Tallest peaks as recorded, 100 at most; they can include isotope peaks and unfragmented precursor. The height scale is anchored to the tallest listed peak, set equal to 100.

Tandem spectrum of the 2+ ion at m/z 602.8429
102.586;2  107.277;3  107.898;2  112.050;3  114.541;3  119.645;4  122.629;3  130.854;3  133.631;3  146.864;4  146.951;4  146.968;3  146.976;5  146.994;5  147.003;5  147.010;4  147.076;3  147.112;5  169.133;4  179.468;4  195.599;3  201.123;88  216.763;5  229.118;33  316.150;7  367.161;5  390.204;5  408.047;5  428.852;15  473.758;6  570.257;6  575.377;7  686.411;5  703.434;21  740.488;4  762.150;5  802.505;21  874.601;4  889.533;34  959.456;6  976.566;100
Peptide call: DLSSVQTLITK (confident)
Modifications: none | Elemental formula: C52H93N13O19 | Theoretical neutral mass: 1203.6711 Da | Precursor mass error: +0.1 ppm | Explained intensity: 70% | Bond coverage: 6 of 10 | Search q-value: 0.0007 | Organism: Exaiptasia diaphana | Measured neutral mass: 1203.671 Da | Order not shown by the fragments: D1-L2, T7-T10
Marked peaks: 147.112 -> y1+ +K | 575.377 -> y5+ | 703.434 -> y6+ +Q | 802.505 -> y7+ +V | 889.533 -> y8+ +S | 976.566 -> y9+ +S | 229.118 -> b2+ +DL | 316.150 -> b3+ +S | 686.411 -> y6-NH3+ | 201.123 -> a2+

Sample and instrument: In terms of species, the sample is from Exaiptasia diaphana. The proteins had been digested by trypsin. Charge deconvolution was applied to those fragments whose charge was readable.